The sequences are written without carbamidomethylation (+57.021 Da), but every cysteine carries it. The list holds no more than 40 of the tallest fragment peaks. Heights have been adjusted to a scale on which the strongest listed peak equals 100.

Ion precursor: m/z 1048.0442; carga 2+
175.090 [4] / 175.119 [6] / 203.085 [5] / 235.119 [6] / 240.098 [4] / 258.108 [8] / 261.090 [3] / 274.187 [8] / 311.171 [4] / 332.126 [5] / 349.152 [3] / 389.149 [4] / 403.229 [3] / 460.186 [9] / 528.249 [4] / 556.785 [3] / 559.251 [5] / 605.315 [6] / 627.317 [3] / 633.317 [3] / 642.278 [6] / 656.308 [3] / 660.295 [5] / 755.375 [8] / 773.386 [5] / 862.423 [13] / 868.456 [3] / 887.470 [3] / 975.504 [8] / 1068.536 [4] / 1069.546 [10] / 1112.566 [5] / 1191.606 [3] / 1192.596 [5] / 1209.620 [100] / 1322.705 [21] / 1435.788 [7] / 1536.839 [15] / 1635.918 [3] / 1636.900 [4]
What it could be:
* AMEQVTLLPHLGTATEEVR	0.99
Chemical formula: C90H151N25O30S; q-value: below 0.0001; Source protein: D-isomer specific 2-hydroxyacid dehydrogenase family protein (SPO0913, Q5LUY9); Location: 274-292; Species: Ruegeria pomeroyi
Interpreted peaks: {"1209.62": "y11", "1322.71": "y12", "1536.84": "y14", "862.42": "y8", "460.19": "b4", "755.38": "b7-H2O", "274.19": "y2", "258.11": "internal-EQ", "975.50": "y9", "1435.79": "y13", "175.12": "y1", "605.32": "y11²⁺", "235.12": "internal-PH", "660.30": "b6", "203.09": "b2", "773.39": "b7", "559.25": "b5", "1112.57": "y10", "332.13": "b3", "1192.60": "y11-NH3", "389.15": "internal-MEQ", "175.09": "a2", "240.10": "internal-EQ-H2O", "261.09": "internal-ME", "1191.61": "y11-H2O", "403.23": "y3", "1635.92": "y15", "868.46": "b8-H2O", "556.79": "y10²⁺", "633.32": "y5"}

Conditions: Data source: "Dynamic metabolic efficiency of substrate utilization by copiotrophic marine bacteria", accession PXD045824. Species in the dataset: Alteromonas macleodii and Ruegeria pomeroyi DSS-3. Experimental condition: strain: DSS-3; material: cells; medium: acetate. Enzyme: trypsin. Analysis was carried out on Orbitrap Fusion.